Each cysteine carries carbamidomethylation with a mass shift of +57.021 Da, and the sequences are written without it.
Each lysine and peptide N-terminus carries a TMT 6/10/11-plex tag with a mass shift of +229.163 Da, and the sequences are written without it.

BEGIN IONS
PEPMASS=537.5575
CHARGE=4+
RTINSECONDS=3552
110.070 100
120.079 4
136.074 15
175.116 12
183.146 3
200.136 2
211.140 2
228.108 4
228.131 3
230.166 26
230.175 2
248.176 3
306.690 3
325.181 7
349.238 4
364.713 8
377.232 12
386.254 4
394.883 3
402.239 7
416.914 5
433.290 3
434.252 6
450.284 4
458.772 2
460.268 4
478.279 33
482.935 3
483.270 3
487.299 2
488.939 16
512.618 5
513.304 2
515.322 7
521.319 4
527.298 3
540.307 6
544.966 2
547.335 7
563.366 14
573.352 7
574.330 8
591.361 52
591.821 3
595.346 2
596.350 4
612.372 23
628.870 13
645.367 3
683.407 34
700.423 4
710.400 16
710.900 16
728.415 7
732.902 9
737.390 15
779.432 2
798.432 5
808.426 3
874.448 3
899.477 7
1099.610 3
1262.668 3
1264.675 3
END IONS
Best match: FTLHYKTDAPLNIR (prob. 0.99)
Modifications: only the fixed ones | Calculated mass: 2146.2305 Da | Precursor error: -13.7 ppm | Intensity explained: 87% | Bond coverage: 12 of 13 | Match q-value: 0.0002 | Protein: Heat shock protein 75 kDa, mitochondrial (Trap1, Q9CQN1) | Position in protein: 329-342 | Species: Mus musculus | Neutral mass: 2146.201 Da
Peaks accounted for: immonium H 110.070, immonium F 120.079, immonium Y 136.074, y1 175.116, internal PL-CO 183.146, internal LN-CO 200.136, internal PL 211.140, internal LN 228.131, cleaved tag 230.166, y5++ 306.690, internal PLN 325.181, a1 349.238, b4++ 364.713, b1 377.232, y3 402.239, b6+++ 416.914, a2 450.284, b2-H2O 460.268, b2 478.279, b8+++ 488.939, b9+++ 512.618, y4 515.322, internal YK 521.319, b10+++ 544.966, a3 563.366, b3-H2O 573.352, internal KTD 574.330, b3 591.361, y5-NH3 595.346, y5 612.372, y9++ 628.870, internal KTDA 645.367, y6 683.407, a4 700.423, y10++ 710.400, y10++ 13C 710.900, b4 728.415, b8++ 732.902, internal YKTD 737.390, y7 798.432, y8 899.477

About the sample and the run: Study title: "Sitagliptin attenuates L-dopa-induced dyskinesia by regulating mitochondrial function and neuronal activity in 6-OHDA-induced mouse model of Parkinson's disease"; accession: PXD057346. Taxonomy: Mus musculus. Sample details: run type: fraction series; material: striatum; mixed conditions: vehicle + L-dopa and sitagliptin + L-dopa; fraction: fraction 03. The sample was digested using trypsin. Instrument: Orbitrap Exploris 240, HCD.